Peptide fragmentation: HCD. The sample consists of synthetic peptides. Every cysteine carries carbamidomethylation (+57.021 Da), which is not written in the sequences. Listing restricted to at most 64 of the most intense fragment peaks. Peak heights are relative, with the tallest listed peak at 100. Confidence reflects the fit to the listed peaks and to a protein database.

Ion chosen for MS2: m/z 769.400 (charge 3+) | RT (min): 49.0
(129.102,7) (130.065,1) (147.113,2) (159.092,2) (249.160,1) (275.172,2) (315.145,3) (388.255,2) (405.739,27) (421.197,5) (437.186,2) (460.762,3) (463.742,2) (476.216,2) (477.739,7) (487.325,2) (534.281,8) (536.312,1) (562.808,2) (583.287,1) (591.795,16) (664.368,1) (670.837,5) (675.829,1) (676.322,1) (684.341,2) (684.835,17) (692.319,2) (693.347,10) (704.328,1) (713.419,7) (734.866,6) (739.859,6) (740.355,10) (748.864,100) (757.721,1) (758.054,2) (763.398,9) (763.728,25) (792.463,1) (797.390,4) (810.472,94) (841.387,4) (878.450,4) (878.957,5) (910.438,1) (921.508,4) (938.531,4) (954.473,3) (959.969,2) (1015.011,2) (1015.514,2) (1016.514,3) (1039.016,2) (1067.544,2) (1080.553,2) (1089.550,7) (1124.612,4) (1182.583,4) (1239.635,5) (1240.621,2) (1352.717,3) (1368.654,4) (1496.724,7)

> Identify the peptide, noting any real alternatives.
KTMDIDHILDWQPPEVIQK
How sure: 99%
Lower-ranked matches: none

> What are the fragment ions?
129.102 (y1-H2O) | 147.113 (y1) | 159.092 (Imm-W) | 275.172 (y2) | 315.145 (internal WQ) | 388.255 (y3) | 405.739 (y7++) | 421.197 (b7++) | 460.762 (y8-H2O++) | 476.216 (b4) | 477.739 (b8++) | 487.325 (y4) | 534.281 (b9++) | 536.312 (internal PPEVI) | 562.808 (y9++) | 583.287 (b10-NH3++) | 591.795 (b10++) | 664.368 (internal PPEVIQ) | 675.829 (b11-H2O++) | 676.322 (b11-NH3++) | 684.835 (b11++) | 704.328 (b6) | 713.419 (y6) | 739.859 (b12-H2O++) | 740.355 (b12-NH3++) | 748.864 (b12++) | 763.398 (prec-H2O+++) | 763.728 (prec-NH3+++) | 792.463 (y7-H2O) | 797.390 (b13++) | 810.472 (y7) | 841.387 (b7) | 910.438 (b15++) | 921.508 (y8-NH3) | 938.531 (y8) | 954.473 (b8) | 959.969 (b16++) | 1016.514 (b17++) | 1039.016 (y17++) | 1080.553 (b18++) | 1089.550 (y18++) | 1124.612 (y9) | 1182.583 (b10) | 1239.635 (y10) | 1352.717 (y11) | 1368.654 (b11) | 1496.724 (b12)